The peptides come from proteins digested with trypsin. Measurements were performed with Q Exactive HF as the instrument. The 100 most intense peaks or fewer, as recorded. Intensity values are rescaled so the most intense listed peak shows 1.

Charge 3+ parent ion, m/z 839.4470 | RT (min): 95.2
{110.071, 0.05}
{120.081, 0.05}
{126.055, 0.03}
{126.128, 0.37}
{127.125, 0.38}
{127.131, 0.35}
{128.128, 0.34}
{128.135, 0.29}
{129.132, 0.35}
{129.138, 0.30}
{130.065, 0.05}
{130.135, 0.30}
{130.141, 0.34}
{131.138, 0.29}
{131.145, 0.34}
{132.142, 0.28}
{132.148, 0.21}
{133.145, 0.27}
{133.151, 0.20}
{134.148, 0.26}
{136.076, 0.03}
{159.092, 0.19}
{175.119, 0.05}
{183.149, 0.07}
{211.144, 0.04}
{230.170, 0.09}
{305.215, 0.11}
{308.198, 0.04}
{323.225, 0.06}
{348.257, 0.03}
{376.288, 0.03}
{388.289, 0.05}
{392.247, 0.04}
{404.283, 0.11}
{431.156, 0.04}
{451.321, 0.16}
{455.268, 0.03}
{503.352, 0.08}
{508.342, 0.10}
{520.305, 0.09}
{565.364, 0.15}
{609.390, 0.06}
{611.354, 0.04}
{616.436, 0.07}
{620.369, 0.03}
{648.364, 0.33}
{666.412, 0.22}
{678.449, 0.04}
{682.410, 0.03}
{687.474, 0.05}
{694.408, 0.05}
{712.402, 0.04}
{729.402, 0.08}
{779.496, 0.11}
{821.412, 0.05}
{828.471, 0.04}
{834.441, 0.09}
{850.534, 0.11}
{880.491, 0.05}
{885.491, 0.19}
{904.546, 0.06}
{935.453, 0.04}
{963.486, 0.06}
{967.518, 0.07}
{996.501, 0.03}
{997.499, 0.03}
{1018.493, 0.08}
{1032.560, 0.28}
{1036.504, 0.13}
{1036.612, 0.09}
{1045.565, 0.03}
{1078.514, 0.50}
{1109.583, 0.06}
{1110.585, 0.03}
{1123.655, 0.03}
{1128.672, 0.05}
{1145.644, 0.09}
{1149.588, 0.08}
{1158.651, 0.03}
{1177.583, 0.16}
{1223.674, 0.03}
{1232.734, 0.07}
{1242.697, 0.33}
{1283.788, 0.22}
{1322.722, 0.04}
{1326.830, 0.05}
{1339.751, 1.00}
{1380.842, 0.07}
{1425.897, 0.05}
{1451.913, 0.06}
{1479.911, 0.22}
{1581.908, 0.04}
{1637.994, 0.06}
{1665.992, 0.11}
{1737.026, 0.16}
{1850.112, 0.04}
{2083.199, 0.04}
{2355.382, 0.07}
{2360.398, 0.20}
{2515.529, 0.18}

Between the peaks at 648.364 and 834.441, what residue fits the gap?
The spacing comes out at 186.077. That corresponds to tryptophan (W), residue mass 186.079.

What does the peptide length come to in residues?
19 residues long.

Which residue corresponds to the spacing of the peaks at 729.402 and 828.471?
Gap 99.069: valine (V), residue mass 99.068.

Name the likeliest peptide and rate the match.
(+304.21)-SQQWEDVPPIFGVQQQVAR [secure, 99%]

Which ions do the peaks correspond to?
120.081 (imm. F), 126.128 (reporter), 127.125 (reporter), 127.131 (reporter), 128.128 (reporter), 128.135 (reporter), 129.132 (reporter), 129.138 (reporter), 130.135 (reporter), 130.141 (reporter), 131.138 (reporter), 131.145 (reporter), 132.142 (reporter), 132.148 (reporter), 133.145 (reporter), 133.151 (reporter), 134.148 (reporter), 159.092 (imm. W), 175.119 (y1+), 183.149 (PI-CO internal), 211.144 (PI internal), 305.215 (cleaved tag), 308.198 (PPI internal), 392.247 (b1+), 431.156 (WED internal), 455.268 (PPIF internal), 520.305 (b2+), 611.354 (PPIFGV internal), 620.369 (a3+), 648.364 (b3+), 729.402 (y6+), 828.471 (y7+), 834.441 (b4+), 885.491 (y8+), 963.486 (b5+), 1032.560 (y9+), 1078.514 (b6+), 1145.644 (y10+), 1149.588 (a7+), 1177.583 (b7+), 1242.697 (y11+), 1322.722 (y12-NH3+), 1339.751 (y12+)